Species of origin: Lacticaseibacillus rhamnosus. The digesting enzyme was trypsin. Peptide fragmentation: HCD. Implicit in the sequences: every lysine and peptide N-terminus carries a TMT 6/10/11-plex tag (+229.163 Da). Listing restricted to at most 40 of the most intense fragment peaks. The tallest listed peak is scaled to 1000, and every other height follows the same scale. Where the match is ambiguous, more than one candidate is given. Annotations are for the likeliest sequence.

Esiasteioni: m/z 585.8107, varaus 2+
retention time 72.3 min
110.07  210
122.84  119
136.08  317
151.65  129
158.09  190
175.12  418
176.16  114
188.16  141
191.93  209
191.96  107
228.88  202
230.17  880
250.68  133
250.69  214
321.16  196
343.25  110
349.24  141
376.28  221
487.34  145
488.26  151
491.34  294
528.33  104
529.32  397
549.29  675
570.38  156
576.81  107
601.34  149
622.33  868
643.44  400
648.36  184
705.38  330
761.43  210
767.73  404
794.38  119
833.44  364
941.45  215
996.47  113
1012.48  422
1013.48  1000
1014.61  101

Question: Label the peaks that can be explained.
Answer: y1 +R = 175.12 | y5 = 622.33 | y7 +GD = 794.38 | b3 +FGD = 549.29 | b4 +V = 648.36 | b5 +G = 705.38 | b6 +Q = 833.44 | y1-17 = 158.09 | y2-17 = 321.16 | a1 = 349.24 | p-18^2+ = 576.81 | immonium Y = 136.08 | cleaved tag = 230.17

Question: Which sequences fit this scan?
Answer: {"FGDVGQYR": "confident"}

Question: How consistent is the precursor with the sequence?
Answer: By calculation the m/z is 585.8089, which means an error of +3.1 ppm.

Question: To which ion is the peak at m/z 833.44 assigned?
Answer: Ion b6 is the peak at m/z 833.44: the first 6 residues (FGDVGQ), charge 1+.

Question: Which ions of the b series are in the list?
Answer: b3, b4, b5 and b6.